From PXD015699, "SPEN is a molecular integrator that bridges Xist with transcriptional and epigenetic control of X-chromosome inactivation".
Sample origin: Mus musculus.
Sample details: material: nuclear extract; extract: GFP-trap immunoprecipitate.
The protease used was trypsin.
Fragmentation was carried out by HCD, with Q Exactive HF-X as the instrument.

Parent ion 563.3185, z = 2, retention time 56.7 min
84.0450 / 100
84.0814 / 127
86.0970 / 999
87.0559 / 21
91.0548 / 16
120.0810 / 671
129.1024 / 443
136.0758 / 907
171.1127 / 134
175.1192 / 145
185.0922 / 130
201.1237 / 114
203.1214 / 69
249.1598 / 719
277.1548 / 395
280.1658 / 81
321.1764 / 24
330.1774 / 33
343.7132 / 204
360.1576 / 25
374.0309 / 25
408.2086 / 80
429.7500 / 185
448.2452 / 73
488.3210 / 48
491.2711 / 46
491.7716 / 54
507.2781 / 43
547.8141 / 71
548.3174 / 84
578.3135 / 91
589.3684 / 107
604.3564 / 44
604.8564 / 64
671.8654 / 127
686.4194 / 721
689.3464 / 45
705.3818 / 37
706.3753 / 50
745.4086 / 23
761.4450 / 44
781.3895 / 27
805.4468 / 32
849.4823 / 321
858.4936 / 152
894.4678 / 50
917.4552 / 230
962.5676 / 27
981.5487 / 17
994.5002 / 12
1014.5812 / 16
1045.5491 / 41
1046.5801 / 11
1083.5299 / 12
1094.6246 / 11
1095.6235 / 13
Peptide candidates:
#1 YLYPTTLVR (99%)
Chemical formula: C54H84N12O14; Calculated mass: 1124.6230 Da; Precursor mass error: -0.5 ppm; Cleavages seen: 6 of 8; Protein match: Kinesin-like protein KIF11 (Kif11, Q6P9P6); Location: 931-939; Species: Mus musculus
Identified fragments: 86.10 L/I immonium | 136.08 Y immonium | 175.12 y1 | 249.16 a2 | 277.15 b2 | 343.71 y6^2 | 488.32 y4 | 589.37 y5 | 686.42 y6 | 849.48 y7 | 962.57 y8